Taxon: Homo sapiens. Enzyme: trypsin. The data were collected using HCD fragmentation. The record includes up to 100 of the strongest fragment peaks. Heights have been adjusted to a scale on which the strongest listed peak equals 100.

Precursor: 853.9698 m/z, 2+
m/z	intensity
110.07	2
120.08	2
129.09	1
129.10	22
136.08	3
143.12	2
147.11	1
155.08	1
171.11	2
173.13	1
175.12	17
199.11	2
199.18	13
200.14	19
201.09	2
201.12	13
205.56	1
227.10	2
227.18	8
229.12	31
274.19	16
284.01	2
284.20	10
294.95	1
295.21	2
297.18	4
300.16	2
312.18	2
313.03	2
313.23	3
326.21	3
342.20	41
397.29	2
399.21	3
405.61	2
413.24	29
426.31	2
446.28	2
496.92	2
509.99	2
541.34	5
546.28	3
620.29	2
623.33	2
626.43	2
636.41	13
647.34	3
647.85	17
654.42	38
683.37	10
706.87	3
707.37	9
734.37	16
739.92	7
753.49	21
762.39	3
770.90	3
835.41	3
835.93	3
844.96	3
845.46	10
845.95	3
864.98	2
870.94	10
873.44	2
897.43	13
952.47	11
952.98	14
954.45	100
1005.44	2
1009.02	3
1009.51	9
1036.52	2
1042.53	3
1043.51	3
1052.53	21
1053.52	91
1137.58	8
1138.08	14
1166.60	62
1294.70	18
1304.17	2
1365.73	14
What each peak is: y1 +R at 175.12 | y2 +H at 312.18 | y3 +S at 399.21 | y4 +F at 546.28 | y6 +ST at 734.37 | y7 +Y at 897.43 | y8 +G at 954.45 | y9 +V at 1053.52 | y10 +L at 1166.60 | y11 +K at 1294.70 | y11++ at 647.85 | y12 +A at 1365.73 | y12++ at 683.37 | y13++ +L at 739.92 | b2 +DL at 229.12 | b3 +L at 342.20 | b4 +A at 413.24 | b5 +K at 541.34 | b6 +L at 654.42 | b7 +V at 753.49 | b6-H2O at 636.41 | a2 at 201.12 | a6 at 626.43 | precursor-H2O++ at 844.96 | precursor-NH3++ at 845.46 | int(LL-CO) at 199.18 | int(AK) at 200.14 | int(LL) at 227.18 | int(LAK) at 313.23 | int(LLAK) at 426.31 | imm H at 110.07 | imm F at 120.08 | imm Y at 136.08
Possible identities:
1) DLLAKLVGYSTFSHR | 99%
Calculated monoisotopic mass: 1705.9152 Da; Bond coverage: 12 of 14; From protein: Mitochondrial intermediate peptidase (MIPEP, Q99797); Taxon: Homo sapiens; Observed mass: 1705.925 Da